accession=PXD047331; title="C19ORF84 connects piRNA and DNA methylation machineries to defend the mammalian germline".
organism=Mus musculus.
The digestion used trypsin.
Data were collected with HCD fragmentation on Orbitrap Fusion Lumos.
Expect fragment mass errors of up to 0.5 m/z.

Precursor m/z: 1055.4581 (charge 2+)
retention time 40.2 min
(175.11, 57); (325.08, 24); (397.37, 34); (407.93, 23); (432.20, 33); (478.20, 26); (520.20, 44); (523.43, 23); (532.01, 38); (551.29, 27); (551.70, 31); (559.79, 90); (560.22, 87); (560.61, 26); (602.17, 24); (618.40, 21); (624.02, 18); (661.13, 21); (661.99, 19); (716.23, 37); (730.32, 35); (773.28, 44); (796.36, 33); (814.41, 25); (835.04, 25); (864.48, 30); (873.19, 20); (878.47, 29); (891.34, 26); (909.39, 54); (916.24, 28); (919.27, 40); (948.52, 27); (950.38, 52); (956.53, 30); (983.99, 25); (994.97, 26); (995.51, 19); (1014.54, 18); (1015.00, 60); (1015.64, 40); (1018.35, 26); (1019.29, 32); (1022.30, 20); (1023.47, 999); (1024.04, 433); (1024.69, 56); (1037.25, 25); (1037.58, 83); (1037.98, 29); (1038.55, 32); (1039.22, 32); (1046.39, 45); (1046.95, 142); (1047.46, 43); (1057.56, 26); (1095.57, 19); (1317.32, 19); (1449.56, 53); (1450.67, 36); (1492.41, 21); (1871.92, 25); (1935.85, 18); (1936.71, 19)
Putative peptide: RM[+15.9949]QNDSAENETAEGEEKR, 0.90
Calculated mass: 2108.9029 Da | Error: -0.6 ppm | Cleavages seen: 4 of 17 | Protein: Caldesmon 1 (Cald1, E9QA15) | Organism: Mus musculus | Precursor neutral mass: 2108.902 Da | Order not fixed by the main ion series: R1-D5, S6-E10, T11-E13, G14-K17
Fragment annotation:
y1: 175.11
y5: 618.40
b5: 661.13
y13-H2O^2: 716.23
y8: 919.27
precursor-H2O^2: 1046.39
y13: 1449.56
y13+i: 1450.67
b13: 1492.41